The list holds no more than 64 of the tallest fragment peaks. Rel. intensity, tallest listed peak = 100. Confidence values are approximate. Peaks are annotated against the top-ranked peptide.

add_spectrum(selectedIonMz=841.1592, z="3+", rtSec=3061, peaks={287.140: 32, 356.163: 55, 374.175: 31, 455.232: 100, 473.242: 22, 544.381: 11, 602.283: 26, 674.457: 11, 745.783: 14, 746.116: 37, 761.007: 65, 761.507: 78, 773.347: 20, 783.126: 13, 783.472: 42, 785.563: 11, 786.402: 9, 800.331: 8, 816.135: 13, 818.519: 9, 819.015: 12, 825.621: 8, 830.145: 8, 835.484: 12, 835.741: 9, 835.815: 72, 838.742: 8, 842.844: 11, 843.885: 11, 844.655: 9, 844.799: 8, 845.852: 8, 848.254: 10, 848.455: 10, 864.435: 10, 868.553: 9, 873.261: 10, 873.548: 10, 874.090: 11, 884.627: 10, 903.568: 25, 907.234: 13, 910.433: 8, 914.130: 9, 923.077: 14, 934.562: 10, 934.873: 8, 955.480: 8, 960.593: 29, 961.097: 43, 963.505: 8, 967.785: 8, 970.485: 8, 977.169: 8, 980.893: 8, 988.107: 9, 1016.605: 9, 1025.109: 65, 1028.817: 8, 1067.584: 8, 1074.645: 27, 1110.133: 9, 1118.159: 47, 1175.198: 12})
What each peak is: 544.381 y5 | 785.563 y7 | 884.627 y8 | 761.007 y14^2 | 818.519 y15^2 | 903.568 y17^2 | 960.593 y18^2 | 1025.109 y19^2 | 1074.645 y20^2 | 1118.159 y21^2 | 783.472 y22^3 | 287.140 b2 | 374.175 b3 | 473.242 b4 | 602.283 b5 | 773.347 b7 | 1016.605 y19-NH3^2 | 356.163 b3-H2O | 455.232 b4-H2O | 835.484 prec-NH3^3 | 761.507 y14^2 iso1 | 819.015 y15^2 iso1 | 961.097 y18^2 iso1
Peptide: (ac)-MLSVENGLDPRAAIQVIKKKLVG (secure)
Formula: C112H197N31O32S
Theoretical neutral mass: 2520.4462 Da
Matched intensity: 62%
Bond coverage: 12 of 22
Source protein: Pleckstrin homology domain-containing family M member 1 (Plekhm1, Q7TSI1)
Location: 1-23
Observed mass: 2520.456 Da

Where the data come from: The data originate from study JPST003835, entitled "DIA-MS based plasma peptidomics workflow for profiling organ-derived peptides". Organism of origin: Mus musculus. Sample conditions: material: kidney; extract: endogenous peptide extract. No digest: the peptides were measured without adding a protease. Source instrument: timsTOF HT.